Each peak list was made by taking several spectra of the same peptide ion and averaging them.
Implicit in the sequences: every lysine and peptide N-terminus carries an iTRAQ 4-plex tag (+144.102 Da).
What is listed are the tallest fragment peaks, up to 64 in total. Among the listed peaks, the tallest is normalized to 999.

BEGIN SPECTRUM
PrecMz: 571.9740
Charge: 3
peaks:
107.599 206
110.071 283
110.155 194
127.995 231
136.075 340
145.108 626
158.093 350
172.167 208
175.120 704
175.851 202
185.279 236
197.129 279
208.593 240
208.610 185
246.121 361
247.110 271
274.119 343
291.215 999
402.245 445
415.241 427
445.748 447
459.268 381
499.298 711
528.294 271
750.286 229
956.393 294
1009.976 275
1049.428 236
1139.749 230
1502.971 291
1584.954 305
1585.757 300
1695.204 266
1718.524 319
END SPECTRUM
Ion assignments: 145.108 = tag ion, 158.093 = y1-NH3, 175.120 = y1, 402.245 = y4, 459.268 = b3, 499.298 = y5
Likeliest peptide: NTVPGDVSAMVPGGIR
Confidence: 90%
Mods: only the fixed ones | Calculated mass: 1712.9001 Da | Share of listed intensity explained: 28% | Backbone bonds with an ion: 4 of 15 | Stretches of unproven order: N1-V3, P4-V11, G13-I15

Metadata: Species sampled: Arabidopsis thaliana. Method used for fragmentation: HCD.